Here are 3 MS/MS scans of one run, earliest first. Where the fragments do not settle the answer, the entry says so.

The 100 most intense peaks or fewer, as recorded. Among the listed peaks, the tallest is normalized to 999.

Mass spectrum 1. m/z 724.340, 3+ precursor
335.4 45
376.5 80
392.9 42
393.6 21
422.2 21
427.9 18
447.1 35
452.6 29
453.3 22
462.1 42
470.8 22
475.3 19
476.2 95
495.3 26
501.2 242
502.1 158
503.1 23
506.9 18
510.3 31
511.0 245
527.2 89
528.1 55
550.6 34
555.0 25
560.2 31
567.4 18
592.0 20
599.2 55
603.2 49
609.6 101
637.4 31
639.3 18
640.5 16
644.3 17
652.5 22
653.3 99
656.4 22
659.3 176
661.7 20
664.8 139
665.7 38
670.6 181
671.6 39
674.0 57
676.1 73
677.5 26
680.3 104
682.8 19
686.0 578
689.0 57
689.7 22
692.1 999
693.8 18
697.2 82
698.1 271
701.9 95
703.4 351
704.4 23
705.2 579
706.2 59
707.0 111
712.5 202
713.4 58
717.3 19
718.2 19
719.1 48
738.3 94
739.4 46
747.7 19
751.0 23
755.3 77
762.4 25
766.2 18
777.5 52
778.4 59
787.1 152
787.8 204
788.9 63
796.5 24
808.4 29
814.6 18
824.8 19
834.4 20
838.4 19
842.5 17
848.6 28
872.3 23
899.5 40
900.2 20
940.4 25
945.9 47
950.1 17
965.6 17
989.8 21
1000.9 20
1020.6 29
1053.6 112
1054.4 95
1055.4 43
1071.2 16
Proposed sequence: (tmt)-TST(ph)PVRS(ph)PGGSTMM(ox)K(tmt), 0.30; alternatively (tmt)-TS(ph)TPVRS(ph)PGGSTMM(ox)K(tmt), 0.25; alternatively (tmt)-TS(ph)TPVRS(ph)PGGSTM(ox)MK(tmt), 0.25; alternatively (tmt)-T(ph)STPVRS(ph)PGGSTMM(ox)K(tmt), 0.15
Same sequence; the site is what is uncertain.
Ions assigned for the leading candidate: 476.2 is b6^2; 501.2 is b3-H3PO4; 511.0 is b7-H3PO4^2; 527.2 is y8^2; 692.1 is precursor-H3PO4^3; 738.3 is y11^2 or y4-NH3; 755.3 is y4; 787.1 is y12^2; 899.5 is y6; 1020.6 is b7-H3PO4; 1053.6 is y8; 1054.4 is y8 iso1

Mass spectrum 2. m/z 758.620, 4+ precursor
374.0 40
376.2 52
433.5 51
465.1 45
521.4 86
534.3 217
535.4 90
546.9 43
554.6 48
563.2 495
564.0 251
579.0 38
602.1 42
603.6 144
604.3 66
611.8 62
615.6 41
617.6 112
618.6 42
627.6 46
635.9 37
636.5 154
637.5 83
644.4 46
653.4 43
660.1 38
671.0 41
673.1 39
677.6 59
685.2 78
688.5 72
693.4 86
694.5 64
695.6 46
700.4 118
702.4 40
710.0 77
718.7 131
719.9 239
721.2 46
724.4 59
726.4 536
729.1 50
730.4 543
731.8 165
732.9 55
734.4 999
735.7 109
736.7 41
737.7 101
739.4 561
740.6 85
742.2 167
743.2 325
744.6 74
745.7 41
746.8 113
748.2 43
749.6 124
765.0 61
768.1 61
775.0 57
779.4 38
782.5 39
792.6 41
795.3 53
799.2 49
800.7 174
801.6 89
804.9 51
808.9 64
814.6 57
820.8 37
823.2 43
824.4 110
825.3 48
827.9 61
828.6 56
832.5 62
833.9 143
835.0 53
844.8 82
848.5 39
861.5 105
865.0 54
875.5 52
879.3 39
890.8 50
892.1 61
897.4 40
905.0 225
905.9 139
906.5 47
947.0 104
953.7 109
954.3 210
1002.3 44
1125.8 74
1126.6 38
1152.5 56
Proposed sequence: (tmt)-DGSTRLS(ph)LDDDGNHNPPSNPVTGK(tmt), 0.55; alternatively (tmt)-DGS(ph)TRLSLDDDGNHNPPSNPVTGK(tmt), 0.25; alternatively (tmt)-DGST(ph)RLSLDDDGNHNPPSNPVTGK(tmt), 0.15
Same sequence; the site is what is uncertain.
Ions assigned for the leading candidate: 376.2 is y1; 521.4 is b8-H3PO4^2; 534.3 is y3; 535.4 is y3 iso1; 563.2 is y9^2; 636.5 is b10-H3PO4^2 or b15^3; 730.4 is y5; 734.4 is precursor-H3PO4^4; 743.2 is b11^2; 779.4 is b13-H3PO4^2; 905.0 is b15-H3PO4^2; 947.0 is y16^2; 954.3 is b15^2

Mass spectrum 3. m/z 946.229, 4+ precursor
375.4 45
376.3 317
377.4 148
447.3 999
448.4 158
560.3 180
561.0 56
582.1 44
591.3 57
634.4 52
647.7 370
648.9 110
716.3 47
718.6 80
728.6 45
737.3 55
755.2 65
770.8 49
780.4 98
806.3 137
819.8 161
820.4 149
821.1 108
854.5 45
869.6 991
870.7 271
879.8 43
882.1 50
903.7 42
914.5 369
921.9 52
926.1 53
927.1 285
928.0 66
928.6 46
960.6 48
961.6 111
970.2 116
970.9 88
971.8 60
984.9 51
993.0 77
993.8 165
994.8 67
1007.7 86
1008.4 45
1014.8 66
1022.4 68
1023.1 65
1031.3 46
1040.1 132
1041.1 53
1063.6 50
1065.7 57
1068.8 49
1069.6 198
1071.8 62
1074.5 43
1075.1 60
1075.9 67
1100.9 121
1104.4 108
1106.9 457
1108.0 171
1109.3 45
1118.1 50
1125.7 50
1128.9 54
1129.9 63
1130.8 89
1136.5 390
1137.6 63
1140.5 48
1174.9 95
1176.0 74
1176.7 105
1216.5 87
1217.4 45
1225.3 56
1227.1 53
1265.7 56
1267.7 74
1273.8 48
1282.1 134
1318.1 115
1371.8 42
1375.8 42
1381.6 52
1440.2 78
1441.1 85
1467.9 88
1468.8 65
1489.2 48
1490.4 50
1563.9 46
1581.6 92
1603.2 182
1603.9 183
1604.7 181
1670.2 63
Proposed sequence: (tmt)-HLSNVSSTGS(ph)IDMVDSPQLATLADEVSASLAK(tmt), 0.35; alternatively (tmt)-HLSNVSS(ph)TGSIDMVDSPQLATLADEVSASLAK(tmt), 0.25; alternatively (tmt)-HLSNVS(ph)STGSIDMVDSPQLATLADEVSASLAK(tmt), 0.15; alternatively (tmt)-HLSNVSST(ph)GSIDMVDSPQLATLADEVSASLAK(tmt), 0.15
Same sequence; the site is what is uncertain.
Ions assigned for the leading candidate: 376.3 is y1; 447.3 is y2; 448.4 is y2 iso1; 560.3 is y3; 591.3 is b10-H3PO4^2; 647.7 is y4; 648.9 is y4 iso1; 718.6 is y5; 770.8 is b13-H3PO4^2; 780.4 is b5; 869.6 is b14^2; 927.1 is b15^2; 961.6 is b16-H2O^2; 970.9 is b16^2; 1023.1 is y18^2; 1130.8 is b19-H2O^2 or y9-H2O; 1174.9 is b20^2; 1176.7 is b21-H3PO4^2; 1216.5 is b21-H2O^2; 1282.1 is b22^2; 1318.1 is b23^2; 1489.2 is b26^2

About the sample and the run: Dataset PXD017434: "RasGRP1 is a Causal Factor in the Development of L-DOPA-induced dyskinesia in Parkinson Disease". The biological material was derived from Mus musculus. Conditions of this sample: material: striatum; treatment: L-DOPA; extract: phosphopeptide enrichment (Fe-NTA). The sample was digested using trypsin. MS instrument: Orbitrap Fusion | fragmentation: CID. Fragment masses are of low resolution, good to about 0.5 m/z.